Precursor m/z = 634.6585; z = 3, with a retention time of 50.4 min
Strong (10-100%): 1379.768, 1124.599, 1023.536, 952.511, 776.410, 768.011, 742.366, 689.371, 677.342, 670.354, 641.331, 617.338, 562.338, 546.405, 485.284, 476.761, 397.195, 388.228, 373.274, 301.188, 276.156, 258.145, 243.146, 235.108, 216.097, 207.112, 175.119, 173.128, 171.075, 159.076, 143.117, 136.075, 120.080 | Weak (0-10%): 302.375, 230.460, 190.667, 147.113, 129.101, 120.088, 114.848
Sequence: TGGISFNTTAPLTHIDEK (prob. 0.99)
Modifications: none | Chemical formula: C83H132N22O29 | Calculated mass: 1900.9531 Da | Precursor error: +0.3 ppm | Intensity explained: 48% | Protein match: Developmentally-regulated G-protein 1 (DRG1, Q9LQK0) | Taxon: Arabidopsis thaliana | Observed mass: 1900.954 Da | Stretches of unproven order: T1-G2, I4-F6, N7-T8, P11-L12, H14-D16
Peak labels: 147.113 = y1; 276.156 = y2; 641.331 = y5; 742.366 = y6; 952.511 = y8; 476.761 = y8++; 1023.536 = y9; 1124.599 = y10; 670.354 = y12++; 159.076 = b2; 216.097 = b3; 129.101 = y1-H2O; 258.145 = y2-H2O; 207.112 = internal SF-CO; 235.108 = internal SF; 562.338 = internal PLTHI; 120.080 = imm F

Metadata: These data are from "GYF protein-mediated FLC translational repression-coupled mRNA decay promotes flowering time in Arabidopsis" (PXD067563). The sample is from Arabidopsis thaliana. Conditions of this sample: material: seedlings; time: 1 week old; genotype: wild type; treatment: GFP-Trap pull-down; extract: GFP-Trap immunoprecipitate, on-bead digest. Enzymatic digestion was performed using trypsin. Acquisition details: instrument Orbitrap Eclipse, fragmentation HCD.